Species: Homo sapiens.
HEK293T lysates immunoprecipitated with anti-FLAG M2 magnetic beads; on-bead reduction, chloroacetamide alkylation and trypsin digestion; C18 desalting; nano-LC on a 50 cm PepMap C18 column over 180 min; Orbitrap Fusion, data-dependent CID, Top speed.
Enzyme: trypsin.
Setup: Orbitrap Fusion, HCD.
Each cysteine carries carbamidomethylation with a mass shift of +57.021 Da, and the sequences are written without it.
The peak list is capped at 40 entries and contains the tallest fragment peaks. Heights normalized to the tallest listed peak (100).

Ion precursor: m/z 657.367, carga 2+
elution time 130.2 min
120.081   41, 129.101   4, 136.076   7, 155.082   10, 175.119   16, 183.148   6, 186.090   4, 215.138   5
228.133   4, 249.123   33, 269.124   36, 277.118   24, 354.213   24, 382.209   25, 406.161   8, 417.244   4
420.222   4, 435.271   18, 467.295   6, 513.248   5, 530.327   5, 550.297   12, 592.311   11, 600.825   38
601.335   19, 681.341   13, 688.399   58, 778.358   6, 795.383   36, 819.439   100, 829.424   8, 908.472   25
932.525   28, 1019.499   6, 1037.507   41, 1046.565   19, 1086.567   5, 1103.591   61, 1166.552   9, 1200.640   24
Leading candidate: IPGNIMSALLER (prob. 99%)
Formula: C57H100N16O17S
Intensity explained: 59%
Cleavages seen: 9 of 11
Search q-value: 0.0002
From protein: DGAT1/2-independent enzyme synthesizing storage lipids (TMEM68, Q96MH6)
Residues: 311-322
Protein's organism: Homo sapiens
Precursor neutral mass: 1312.719 Da
Residues whose order the peaks leave open: S7-A8, L10-E11
Peak assignments: 819.439 -> y7, 1103.591 -> y10, 688.399 -> y6, 600.825 -> y11(2+), 269.124 -> int(PGN), 932.525 -> y8, 382.209 -> b4, 354.213 -> a4, 1200.640 -> y11, 1046.565 -> y9, 175.119 -> y1, 592.311 -> y11-NH3(2+), 155.082 -> int(PG), 183.148 -> a2, 530.327 -> y4, 1086.567 -> y10-NH3, 513.248 -> int(PGNIM), 417.244 -> y3, 228.133 -> int(NI)
Likely co-fragmented peptide: FEELNMDLFR (2+, m/z 657.31): 277.118 -> b2, 406.161 -> b3, 435.271 -> y3, 550.297 -> y4, 681.341 -> y5, 795.383 -> y6, 908.472 -> y7, 1037.507 -> y8, 1166.552 -> y9